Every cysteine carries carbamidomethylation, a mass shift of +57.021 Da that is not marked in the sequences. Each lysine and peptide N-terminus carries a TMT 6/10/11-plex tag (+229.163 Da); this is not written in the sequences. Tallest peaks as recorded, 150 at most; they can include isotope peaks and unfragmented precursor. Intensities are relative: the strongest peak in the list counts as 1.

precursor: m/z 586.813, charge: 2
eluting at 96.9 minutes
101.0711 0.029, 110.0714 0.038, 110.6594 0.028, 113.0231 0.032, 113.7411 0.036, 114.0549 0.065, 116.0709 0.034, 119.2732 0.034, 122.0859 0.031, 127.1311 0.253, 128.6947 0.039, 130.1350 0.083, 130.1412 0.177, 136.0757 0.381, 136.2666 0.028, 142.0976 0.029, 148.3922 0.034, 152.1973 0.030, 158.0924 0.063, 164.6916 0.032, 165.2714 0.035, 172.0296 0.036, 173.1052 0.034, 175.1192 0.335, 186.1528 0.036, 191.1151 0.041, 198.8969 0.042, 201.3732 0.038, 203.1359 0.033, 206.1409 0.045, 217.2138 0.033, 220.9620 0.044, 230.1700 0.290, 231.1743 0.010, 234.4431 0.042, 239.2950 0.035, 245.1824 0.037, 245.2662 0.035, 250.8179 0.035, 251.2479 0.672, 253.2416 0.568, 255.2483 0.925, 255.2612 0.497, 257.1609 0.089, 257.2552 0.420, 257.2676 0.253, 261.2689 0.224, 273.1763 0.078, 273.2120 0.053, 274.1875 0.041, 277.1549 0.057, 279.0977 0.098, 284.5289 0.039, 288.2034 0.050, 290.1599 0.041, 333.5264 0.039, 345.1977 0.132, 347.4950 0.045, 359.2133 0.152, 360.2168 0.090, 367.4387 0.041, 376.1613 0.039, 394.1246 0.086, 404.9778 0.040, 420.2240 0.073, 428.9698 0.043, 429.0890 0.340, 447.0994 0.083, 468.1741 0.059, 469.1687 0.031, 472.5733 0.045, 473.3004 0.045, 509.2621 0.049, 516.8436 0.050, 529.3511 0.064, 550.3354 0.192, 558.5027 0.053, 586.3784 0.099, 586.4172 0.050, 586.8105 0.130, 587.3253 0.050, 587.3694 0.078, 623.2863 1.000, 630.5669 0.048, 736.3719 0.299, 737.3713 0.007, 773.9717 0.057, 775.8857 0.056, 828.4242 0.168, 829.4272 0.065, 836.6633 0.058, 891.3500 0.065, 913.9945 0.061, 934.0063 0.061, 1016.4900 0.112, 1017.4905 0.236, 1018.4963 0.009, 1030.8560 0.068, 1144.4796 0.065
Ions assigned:
175.1192  y1
274.1875  y2
550.3354  y4
828.4242  y6
345.1977  b1
623.2863  b3
736.3719  b4
158.0924  y1-NH3
257.1609  y2-NH3
420.2240  y3-NH3
586.8105  precursor++
136.0757  immonium Y
230.1700  intact tag
127.1311  reporter
130.1350  reporter
130.1412  reporter
231.1743  intact tag iso1
737.3713  b4 iso1
829.4272  y6 iso1
Candidate: DYDIYVR
Reliability: fairly high, 90%
Elemental formula: C51[13C]4H82N11[15N]O16; Intensity explained: 33%; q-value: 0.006; Observed mass: 1171.611 Da; Residues the ladder does not order: Y2-D3

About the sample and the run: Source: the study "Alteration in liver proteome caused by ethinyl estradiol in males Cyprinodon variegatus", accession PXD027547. Sample origin: Cyprinodon variegatus. Digest: trypsin. The instrument in this experiment was LTQ Orbitrap Elite.